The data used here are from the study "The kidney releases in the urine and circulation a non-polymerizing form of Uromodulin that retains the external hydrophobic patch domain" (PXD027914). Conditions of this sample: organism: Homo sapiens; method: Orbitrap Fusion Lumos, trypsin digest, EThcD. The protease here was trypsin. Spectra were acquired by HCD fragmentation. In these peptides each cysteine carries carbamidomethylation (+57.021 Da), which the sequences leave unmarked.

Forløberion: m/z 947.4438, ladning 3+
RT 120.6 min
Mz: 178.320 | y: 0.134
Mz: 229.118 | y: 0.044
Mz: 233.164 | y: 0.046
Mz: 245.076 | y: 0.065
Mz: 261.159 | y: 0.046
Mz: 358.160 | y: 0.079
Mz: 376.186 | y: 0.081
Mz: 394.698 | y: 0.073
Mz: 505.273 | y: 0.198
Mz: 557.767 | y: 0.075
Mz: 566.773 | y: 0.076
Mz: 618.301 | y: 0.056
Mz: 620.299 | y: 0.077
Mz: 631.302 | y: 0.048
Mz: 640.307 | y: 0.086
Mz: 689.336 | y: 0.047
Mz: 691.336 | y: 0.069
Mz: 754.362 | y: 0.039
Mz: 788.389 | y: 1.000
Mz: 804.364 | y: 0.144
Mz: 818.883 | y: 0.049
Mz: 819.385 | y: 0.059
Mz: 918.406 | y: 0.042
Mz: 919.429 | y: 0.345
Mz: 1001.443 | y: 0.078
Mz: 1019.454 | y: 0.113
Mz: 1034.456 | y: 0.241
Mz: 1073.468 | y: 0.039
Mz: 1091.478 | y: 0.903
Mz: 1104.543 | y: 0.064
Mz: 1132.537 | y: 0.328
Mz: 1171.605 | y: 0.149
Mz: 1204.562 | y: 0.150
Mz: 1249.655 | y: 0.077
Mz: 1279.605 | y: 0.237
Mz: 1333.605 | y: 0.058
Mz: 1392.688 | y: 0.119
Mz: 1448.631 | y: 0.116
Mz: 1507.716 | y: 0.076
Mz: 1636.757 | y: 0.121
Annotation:
y7	788.389
y10	1091.478
y8	919.429
b11	1132.537
y9	1034.456
b12	1279.605
y4	505.273
y11	1204.562
b7	804.364
b15	1636.757
b13	1392.688
y13	1448.631
b10	1019.454
b12++	640.307
int. FLD	376.186
int. LDE	358.160
b10-H2O	1001.443
y5	620.299
b11++	566.773
b14	1507.716
b11-H2O++	557.767
y7++	394.698
y6	691.336
int. DE	245.076
a11	1104.543
b15++ iso1	819.385
y12	1333.605
b5	618.301
b15++	818.883
b12-H2O++	631.302
b6	689.336
int. LF	261.159
int. LF-CO	233.164
int. LD	229.118
b9	918.406
y10-H2O	1073.468
b14++	754.362
Likeliest peptide: GRFEQADGGTLFLDEIGDMPADTQTR 99%
Calculated monoisotopic mass: 2839.3083 Da
Precursor error: +0.5 ppm